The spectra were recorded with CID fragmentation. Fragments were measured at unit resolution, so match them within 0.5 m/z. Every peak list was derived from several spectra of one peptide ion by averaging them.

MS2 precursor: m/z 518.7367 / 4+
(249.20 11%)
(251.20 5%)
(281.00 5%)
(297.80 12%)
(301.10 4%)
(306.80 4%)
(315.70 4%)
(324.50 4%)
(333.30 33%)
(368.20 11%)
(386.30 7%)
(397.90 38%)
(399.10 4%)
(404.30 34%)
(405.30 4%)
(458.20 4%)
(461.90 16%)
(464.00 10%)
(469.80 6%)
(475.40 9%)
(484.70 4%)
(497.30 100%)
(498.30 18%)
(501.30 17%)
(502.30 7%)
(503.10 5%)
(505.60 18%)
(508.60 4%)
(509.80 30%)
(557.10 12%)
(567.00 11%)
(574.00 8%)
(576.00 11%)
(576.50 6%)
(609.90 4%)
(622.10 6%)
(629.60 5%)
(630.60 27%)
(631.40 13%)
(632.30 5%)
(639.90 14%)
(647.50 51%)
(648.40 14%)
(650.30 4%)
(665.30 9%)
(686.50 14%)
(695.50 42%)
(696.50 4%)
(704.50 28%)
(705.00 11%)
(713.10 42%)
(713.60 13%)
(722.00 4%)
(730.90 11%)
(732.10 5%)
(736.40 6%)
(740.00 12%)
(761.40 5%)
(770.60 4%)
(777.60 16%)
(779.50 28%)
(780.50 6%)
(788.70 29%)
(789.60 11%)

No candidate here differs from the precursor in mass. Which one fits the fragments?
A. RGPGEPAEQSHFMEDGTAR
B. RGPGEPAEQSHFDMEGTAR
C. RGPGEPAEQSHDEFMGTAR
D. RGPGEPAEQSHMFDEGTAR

RGPGEPAEQSHFMEDGTAR, choice A. Matched b and y ions stand at 27 for A, 24 for B, 22 for C and 25 for D.

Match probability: 99%
Assignments: 404.30 is y4, 779.50 is y7, 576.00 is y10 2+, 639.90 is y11 2+, 740.00 is y13 2+, 788.70 is y14 2+, 368.20 is b4, 497.30 is b5, 249.20 is b5 2+, 297.80 is b6 2+, 665.30 is b7, 333.30 is b7 2+, 397.90 is b8 2+, 461.90 is b9 2+, 505.60 is b10 2+, 574.00 is b11 2+, 647.50 is b12 2+, 713.10 is b13 2+, 777.60 is b14 2+, 386.30 is y4-H2O, 501.30 is y5-H2O, 761.40 is y7-H2O, 464.00 is y8 2+ or y12-H2O 3+, 405.30 is y4 isotope, 498.30 is b5 isotope, 780.50 is y7 isotope